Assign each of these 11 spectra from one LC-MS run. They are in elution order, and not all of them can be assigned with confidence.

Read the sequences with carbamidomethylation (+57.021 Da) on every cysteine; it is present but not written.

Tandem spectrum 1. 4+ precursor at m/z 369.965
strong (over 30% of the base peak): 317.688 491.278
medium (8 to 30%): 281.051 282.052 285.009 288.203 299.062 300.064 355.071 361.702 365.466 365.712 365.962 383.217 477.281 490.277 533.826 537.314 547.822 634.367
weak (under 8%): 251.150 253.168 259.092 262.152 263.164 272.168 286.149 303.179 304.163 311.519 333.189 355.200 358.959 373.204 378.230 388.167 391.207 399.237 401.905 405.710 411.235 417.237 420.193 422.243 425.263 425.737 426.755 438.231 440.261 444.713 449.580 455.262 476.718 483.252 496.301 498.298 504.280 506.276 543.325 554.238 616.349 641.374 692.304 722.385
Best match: LREVTRPEIHAR
Confidence: 99%
Modifications: none
Matched intensity: 40%
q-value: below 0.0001
Neutral mass: 1475.831 Da
Interpreted peaks:
| m/z | ion |
|---|---|
| 491.278 | b8^2 |
| 383.217 | y3 |
| 547.822 | b9^2 |
| 365.712 | prec-17^4 |
| 490.277 | y8^2 |
| 365.962 | prec-17^4+i |
| 365.466 | prec-18^4 |
| 361.702 | y6^2 |
| 378.230 | b6^2 |
| 496.301 | y4 |
| 399.237 | b3 |
| 498.298 | b4 |
| 722.385 | y6 |
| 426.755 | b7^2 |
| 253.168 | b2-17 |
| 411.235 | b10^3 |
| 616.349 | b10^2 |
| 455.262 | y11^3 |

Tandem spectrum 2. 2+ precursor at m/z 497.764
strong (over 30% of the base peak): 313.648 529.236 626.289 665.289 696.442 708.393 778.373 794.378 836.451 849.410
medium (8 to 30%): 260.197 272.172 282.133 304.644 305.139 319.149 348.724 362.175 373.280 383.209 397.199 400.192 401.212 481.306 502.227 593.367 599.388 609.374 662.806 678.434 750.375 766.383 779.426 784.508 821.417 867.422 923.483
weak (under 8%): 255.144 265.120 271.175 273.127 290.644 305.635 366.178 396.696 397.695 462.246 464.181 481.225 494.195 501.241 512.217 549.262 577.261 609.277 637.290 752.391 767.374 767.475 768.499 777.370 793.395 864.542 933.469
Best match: ASGADGYILK
Confidence: 99%
Modifications: none
Matched intensity: 16%
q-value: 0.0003
Neutral mass: 993.513 Da
Interpreted peaks:
| m/z | ion |
|---|---|
| 836.451 | y8 |
| 708.393 | y6 |
| 779.426 | y7 |
| 593.367 | y5 |
| 923.483 | y9 |
| 260.197 | y2 |
| 373.280 | y3 |
| 462.246 | y9^2 |
Probably co-isolated: QRDEPPAPTPIIR, charge 3, m/z 497.28; its peaks: b3 400.192, b4 529.236, y5 599.388, b5 626.289, y6 696.442, y7 767.475, b7 794.378

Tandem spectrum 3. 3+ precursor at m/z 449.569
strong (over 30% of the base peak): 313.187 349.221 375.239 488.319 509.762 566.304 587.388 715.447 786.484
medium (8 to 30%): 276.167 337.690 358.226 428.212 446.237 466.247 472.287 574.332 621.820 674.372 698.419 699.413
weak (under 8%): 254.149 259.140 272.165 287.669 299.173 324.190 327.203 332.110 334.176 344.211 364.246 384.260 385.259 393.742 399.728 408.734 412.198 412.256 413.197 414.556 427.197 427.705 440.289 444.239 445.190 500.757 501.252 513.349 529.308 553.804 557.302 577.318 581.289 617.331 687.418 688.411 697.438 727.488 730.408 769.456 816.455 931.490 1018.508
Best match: SQLSDELKAAER
Confidence: 99%
Modifications: none
Matched intensity: 25%
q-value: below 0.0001
Neutral mass: 1345.685 Da
Interpreted peaks:
| m/z | ion |
|---|---|
| 566.304 | y10^2 |
| 509.762 | y9^2 |
| 446.237 | y4 |
| 621.820 | y11-17^2 |
| 574.332 | y5 |
| 466.247 | y8^2 |
| 687.418 | y6 |
| 332.110 | internal SDE |
| 408.734 | y7^2 |
| 344.211 | y6^2 |
| 399.728 | y7-18^2 |
| 931.490 | y8 |
| 445.190 | internal LSDE |
| 557.302 | y5-17 |
| 1018.508 | y9 |
| 384.260 | internal LKAA |
| 816.455 | y7 |
| 501.252 | y9-17^2 |
| 287.669 | y5^2 |
| 500.757 | y9-18^2 |
Probably co-isolated: LAQVLVTR, charge 2, m/z 450.29; its peaks: y2 276.167, b3 313.187, y3 375.239, b4 412.256, y4 488.319, y5 587.388, y6 715.447, y7 786.484

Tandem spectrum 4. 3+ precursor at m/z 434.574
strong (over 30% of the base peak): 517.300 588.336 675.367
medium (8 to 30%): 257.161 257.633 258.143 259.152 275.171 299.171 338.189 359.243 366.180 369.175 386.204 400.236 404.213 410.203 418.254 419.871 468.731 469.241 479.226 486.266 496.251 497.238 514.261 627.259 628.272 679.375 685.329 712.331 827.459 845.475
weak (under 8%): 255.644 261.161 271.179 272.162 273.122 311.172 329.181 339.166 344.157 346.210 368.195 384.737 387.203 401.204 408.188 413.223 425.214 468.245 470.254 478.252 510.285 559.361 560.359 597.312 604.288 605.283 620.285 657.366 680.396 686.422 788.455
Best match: TQNEKLAELQK
Confidence: 80%
Other possibilities: TQNEKLALEQK (10%)
Neutral mass: 1300.700 Da
Interpreted peaks, taking the likeliest candidate:
| m/z | ion |
|---|---|
| 517.300 | y4 |
| 588.336 | y5 |
| 258.143 | y2-17 |
| 275.171 | y2 |
| 257.161 | y2-18 |
| 259.152 | y4^2 |
| 344.157 | b3 |

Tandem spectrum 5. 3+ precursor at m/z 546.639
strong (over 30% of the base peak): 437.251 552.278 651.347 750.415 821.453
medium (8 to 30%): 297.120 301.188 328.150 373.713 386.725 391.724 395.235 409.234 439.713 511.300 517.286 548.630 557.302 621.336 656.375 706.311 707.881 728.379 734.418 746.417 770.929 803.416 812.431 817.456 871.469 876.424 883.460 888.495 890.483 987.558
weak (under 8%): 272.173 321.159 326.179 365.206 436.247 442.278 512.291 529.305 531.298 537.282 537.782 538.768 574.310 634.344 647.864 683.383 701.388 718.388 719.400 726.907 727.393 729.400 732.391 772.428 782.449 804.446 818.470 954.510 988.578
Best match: IKYVQNAAVVDYVR
Confidence: 99%
Modifications: none
Matched intensity: 49%
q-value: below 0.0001
Neutral mass: 1636.895 Da
Interpreted peaks:
| m/z | ion |
|---|---|
| 651.347 | y5 |
| 552.278 | y4 |
| 750.415 | y6 |
| 821.453 | y7 |
| 437.251 | y3 |
| 888.495 | b8 |
| 817.456 | b7 |
| 409.234 | b7^2 |
| 871.469 | b8-17 |
| 987.558 | b9 |
| 373.713 | b6^2 |
| 746.417 | b6 |
| 326.179 | y5^2 |
| 729.400 | b6-17 |
| 365.206 | b6-17^2 |
| 732.391 | b13^2 |

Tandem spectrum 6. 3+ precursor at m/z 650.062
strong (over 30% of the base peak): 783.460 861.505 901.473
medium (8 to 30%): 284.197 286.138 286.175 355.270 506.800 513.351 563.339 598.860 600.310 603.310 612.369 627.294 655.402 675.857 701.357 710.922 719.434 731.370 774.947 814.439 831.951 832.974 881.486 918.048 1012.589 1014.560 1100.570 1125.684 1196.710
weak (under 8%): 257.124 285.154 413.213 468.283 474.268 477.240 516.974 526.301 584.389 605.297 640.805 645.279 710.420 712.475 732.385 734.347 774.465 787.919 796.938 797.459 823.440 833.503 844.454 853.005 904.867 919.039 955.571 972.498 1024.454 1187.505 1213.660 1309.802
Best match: ILGVQQIAIGGADKAPLRK
Confidence: 99%
Modifications: none
Matched intensity: 50%
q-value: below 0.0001
Neutral mass: 1947.164 Da
Interpreted peaks:
| m/z | ion |
|---|---|
| 861.505 | y17^2 |
| 783.460 | y15^2 |
| 719.434 | y14^2 |
| 1012.589 | y10 |
| 284.197 | b3 |
| 774.947 | y15-17^2 |
| 655.402 | y13^2 |
| 598.860 | y12^2 |
| 1196.710 | y12 |
| 918.048 | y18^2 |
| 612.369 | y18^3 |
| 513.351 | y4 |
| 506.800 | y10^2 |
| 563.339 | y11^2 |
| 1125.684 | y11 |
| 710.922 | y14-17^2 |
| 257.124 | internal QQ |
| 710.420 | y14-18^2 |
| 712.475 | y6 |
| 584.389 | y5 |
| 1309.802 | y13 |
| 285.154 | internal GVQ |
| 955.571 | y9 |
| 413.213 | internal GVQQ |
Probably co-isolated: GEVAQLHIQQLQEEAVR, charge 3, m/z 650.01; its peaks: b3 286.138, y4 474.268, y5 603.310, y6 731.370, y7 844.454, y9 1100.570, y10 1213.660

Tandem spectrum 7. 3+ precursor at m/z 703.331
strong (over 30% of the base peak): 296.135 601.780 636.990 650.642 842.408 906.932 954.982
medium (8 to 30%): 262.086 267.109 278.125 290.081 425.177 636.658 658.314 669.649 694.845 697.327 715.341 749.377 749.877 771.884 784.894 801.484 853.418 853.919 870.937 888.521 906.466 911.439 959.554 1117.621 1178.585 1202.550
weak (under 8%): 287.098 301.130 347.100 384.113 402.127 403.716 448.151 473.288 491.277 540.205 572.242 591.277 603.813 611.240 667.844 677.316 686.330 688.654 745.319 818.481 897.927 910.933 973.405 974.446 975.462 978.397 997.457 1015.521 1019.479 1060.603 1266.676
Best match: TGHEDAYQAVTEAFDAARR
Confidence: 99%
Modifications: none
Matched intensity: 46%
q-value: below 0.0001
Neutral mass: 2106.971 Da
Interpreted peaks:
| m/z | ion |
|---|---|
| 650.642 | y17^3 |
| 906.932 | y16^2 |
| 842.408 | y15^2 |
| 296.135 | b3 |
| 697.327 | prec-18^3 |
| 784.894 | y14^2 |
| 669.649 | y18^3 |
| 425.177 | b4 |
| 749.877 | y13^2+i |
| 749.377 | y13^2 |
| 278.125 | b3-18 |
| 603.813 | y11^2 |
| 975.462 | y17^2 |
| 667.844 | y12^2 |
| 540.205 | b5 |
| 473.288 | y4 |
| 403.716 | y7^2 |
| 897.927 | y16-18^2 |
| 611.240 | b6 |
| 973.405 | b9 |
| 1019.479 | y9-17 |
Probably co-isolated: GGGDDYLNLPMTKDEYYR, charge 3, m/z 702.98; its peaks: b4 287.098, b5 402.127, y5 745.319, y9 1202.550

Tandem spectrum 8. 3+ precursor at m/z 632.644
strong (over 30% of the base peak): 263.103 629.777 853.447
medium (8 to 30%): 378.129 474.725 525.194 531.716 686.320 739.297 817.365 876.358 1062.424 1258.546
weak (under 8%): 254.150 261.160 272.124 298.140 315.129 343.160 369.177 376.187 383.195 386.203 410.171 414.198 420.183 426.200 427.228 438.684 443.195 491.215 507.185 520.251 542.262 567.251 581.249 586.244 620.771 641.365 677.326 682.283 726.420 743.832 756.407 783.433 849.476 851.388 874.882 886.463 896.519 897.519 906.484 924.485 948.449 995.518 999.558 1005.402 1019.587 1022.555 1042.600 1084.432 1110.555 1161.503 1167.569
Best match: FLYPVGAAEPPTYEGER
Confidence: 60%
Other possibilities: another sequence or form (40%)
Neutral mass: 1894.910 Da
Interpreted peaks:
| m/z | ion |
|---|---|
| 474.725 | y8^2 |
| 272.124 | internal AAE |
| 948.449 | y8 |
| 851.388 | y7 |
| 254.150 | internal PVG |
| 491.215 | internal PTYE |
| 426.200 | y7^2 |
| 261.160 | b2 |
| 369.177 | internal AAEP |
| 298.140 | internal AEP |
Probably co-isolated: FDFDIPVGEHGDNYDR, charge 3, m/z 632.61; its peaks: b2 263.103, b3 410.171, y4 567.251, y5 682.283, y6 739.297, y7 876.358, y8 1005.402, y9 1062.424, y11 1258.546

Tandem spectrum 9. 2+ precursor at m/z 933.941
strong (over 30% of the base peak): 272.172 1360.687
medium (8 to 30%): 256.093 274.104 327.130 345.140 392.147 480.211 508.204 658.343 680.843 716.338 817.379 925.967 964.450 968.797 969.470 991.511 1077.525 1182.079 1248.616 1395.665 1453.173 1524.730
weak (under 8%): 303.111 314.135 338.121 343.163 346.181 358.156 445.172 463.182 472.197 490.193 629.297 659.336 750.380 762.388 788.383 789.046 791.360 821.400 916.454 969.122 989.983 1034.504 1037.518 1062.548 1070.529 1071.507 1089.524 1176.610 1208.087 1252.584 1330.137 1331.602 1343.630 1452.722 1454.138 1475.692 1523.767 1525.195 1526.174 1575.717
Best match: DQVEFGEAGLYPDGLEK
Confidence: 90%
Modifications: none
Matched intensity: 12%
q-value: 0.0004
Neutral mass: 1865.867 Da
Interpreted peaks:
| m/z | ion |
|---|---|
| 658.343 | y6 |
| 1395.665 | y13 |
| 1524.730 | y14 |
| 991.511 | y9 |
| 1248.616 | y12 |
| 472.197 | b4 |
| 343.163 | b3 |
| 1062.548 | y10 |
| 821.400 | y7 |

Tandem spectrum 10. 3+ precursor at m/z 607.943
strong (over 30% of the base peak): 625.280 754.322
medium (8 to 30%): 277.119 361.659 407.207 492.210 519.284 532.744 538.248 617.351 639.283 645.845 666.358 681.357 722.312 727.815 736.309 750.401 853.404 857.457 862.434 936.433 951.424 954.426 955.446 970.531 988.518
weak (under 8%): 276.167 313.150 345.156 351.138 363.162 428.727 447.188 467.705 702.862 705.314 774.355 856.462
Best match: FETNFTQTVESMMTR
Confidence: 99%
Modifications: none
Matched intensity: 53%
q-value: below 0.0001
Neutral mass: 1820.807 Da
Interpreted peaks:
| m/z | ion |
|---|---|
| 754.322 | y6 |
| 625.280 | y5 |
| 277.119 | b2 |
| 407.207 | y3 |
| 736.309 | y6-18 |
| 951.424 | b8-18 |
| 538.248 | y4 |
| 639.283 | b5 |
| 722.312 | b6-18 |
| 492.210 | b4 |
| 532.744 | y9-18^2 |
| 936.433 | y8-18 |
| 447.188 | internal VESM |
| 276.167 | y2 |

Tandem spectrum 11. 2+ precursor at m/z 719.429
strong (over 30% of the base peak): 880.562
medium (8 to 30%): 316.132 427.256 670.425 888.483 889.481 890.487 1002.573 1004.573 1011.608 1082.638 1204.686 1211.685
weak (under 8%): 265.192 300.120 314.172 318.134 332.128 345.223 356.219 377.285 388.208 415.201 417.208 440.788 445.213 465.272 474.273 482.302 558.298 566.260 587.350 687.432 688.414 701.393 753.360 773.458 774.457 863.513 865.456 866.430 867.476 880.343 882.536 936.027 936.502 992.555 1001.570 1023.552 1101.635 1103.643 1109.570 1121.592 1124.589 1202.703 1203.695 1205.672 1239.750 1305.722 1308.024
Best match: LLEAMPLPTALIR
Confidence: 90%
Modifications: none
Matched intensity: 41%
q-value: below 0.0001
Neutral mass: 1436.843 Da
Interpreted peaks:
| m/z | ion |
|---|---|
| 880.562 | y8 |
| 1011.608 | y9 |
| 427.256 | b4 |
| 1082.638 | y10 |
| 670.425 | y6 |
| 1211.685 | y11 |
| 356.219 | b3 |
| 445.213 | internal LEAM |
| 314.172 | internal LEA |
| 332.128 | internal EAM |
| 558.298 | b5 |
| 440.788 | y8^2 |

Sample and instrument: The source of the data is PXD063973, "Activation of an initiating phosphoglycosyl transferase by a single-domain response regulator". The sample material stems from Myxococcus xanthus DK 1622. Experimental condition: strain: DK1622 background; material: cells. Digested with trypsin. The measurements used Orbitrap Exploris 480 as the mass spectrometer and HCD for fragmentation.